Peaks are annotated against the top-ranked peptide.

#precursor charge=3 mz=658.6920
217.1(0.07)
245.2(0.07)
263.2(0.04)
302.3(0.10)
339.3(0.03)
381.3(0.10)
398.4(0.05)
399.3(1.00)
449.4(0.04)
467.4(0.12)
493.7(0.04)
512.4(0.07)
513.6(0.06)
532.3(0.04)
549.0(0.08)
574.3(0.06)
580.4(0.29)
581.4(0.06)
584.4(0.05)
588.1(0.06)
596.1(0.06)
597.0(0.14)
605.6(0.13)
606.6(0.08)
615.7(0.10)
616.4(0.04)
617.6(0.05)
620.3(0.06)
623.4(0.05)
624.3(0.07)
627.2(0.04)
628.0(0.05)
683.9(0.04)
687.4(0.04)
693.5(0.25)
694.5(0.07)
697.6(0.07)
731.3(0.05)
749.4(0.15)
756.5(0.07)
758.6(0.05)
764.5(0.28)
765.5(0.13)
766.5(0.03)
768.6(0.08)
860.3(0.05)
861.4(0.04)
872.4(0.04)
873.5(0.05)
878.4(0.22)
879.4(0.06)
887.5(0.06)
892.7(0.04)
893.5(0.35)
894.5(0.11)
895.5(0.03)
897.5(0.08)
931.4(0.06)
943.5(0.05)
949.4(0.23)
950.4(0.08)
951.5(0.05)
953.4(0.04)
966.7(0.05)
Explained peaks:
- y3, 339.3
- y4, 467.4
- y5, 580.4
- y6, 693.5
- y7, 764.5
- y8, 893.5
- y10^2, 549.0
- y16^3, 615.7
- b5, 620.3
- b6, 749.4
- b7, 878.4
- b8, 949.4
- b10^2, 605.6
- b16^2, 897.5
- b6-H2O, 731.3
- b8-H2O, 931.4
- b10-H2O^2, 597.0
- y5 M+1, 581.4
- y6 M+1, 694.5
- y7 M+1, 765.5
- b7 M+1, 879.4
- y8 M+1, 894.5
- b8 M+1, 950.4
What it could be: {"ER(+6.02)QEAEEAK(+4.03)EALLQASR(+6.02)": 0.99}
Mods: a heavy SILAC label on R2, a SILAC label on K9 and a heavy SILAC label on R17
Molecular formula: C68[13C]12H132[2H]4N26O31
Calculated mass: 1973.0518 Da
Precursor error: +1.2 ppm
Intensity explained: 50%
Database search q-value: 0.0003
Protein: Moesin (MSN, P26038)
Residues: 392-408
Precursor neutral mass: 1973.054 Da

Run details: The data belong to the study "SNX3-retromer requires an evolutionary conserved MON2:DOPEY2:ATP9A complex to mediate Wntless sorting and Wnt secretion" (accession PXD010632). The material is from Homo sapiens. Sample details: strain: RPE-1; material: cell lysate; extract: GFP nanotrap immunoprecipitation; silac channels: GFP (light), GFP-SNX3 (medium), GFP-SNX12 (heavy). Proteins were digested with trypsin. Tandem mass spectra were obtained on LTQ Orbitrap Velos by means of CID fragmentation. The fragment scans are low resolution (about ±0.5 m/z).